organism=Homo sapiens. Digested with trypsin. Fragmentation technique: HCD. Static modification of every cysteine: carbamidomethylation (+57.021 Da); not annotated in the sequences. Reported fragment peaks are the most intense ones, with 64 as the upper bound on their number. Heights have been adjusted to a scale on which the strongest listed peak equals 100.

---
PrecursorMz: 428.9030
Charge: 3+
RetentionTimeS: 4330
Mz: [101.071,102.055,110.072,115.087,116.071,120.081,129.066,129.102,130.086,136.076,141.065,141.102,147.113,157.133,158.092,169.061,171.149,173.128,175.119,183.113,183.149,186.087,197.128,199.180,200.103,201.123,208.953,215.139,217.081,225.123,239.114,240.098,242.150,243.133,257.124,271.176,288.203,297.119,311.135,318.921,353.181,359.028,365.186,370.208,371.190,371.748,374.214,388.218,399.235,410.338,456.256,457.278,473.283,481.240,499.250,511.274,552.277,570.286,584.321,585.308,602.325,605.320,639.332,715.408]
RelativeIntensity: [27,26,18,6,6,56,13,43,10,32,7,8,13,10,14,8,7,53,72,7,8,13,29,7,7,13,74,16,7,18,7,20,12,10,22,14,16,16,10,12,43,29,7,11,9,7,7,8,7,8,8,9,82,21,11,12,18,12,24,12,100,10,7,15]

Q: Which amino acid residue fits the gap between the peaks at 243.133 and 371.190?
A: The observed gap, 128.057, agrees with the residue mass of glutamine (Q), 128.059.

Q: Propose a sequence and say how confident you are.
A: ELQQALEGQLR
Assignment confidence: confident, 99%

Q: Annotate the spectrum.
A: y(5) 602.33; y(4) 473.28; y(1) 175.12; b(3)-H2O 353.18; Q immonium 101.07; a(1) 102.06; internal QQ 257.12; b(4)-H2O 481.24; b(5)-H2O 552.28; b(2)-H2O 225.12; y(2) 288.20; a(2) 215.14; y(6) 715.41; y(1)-NH3 158.09; y(2)-NH3 271.18; internal GQ 186.09; b(5) 570.29; internal LQ 242.15; b(4) 499.25; internal LQQ 370.21; b(2) 243.13; b(3) 371.19; y(4)-NH3 456.26; y(3)-NH3 399.24; internal QA 200.10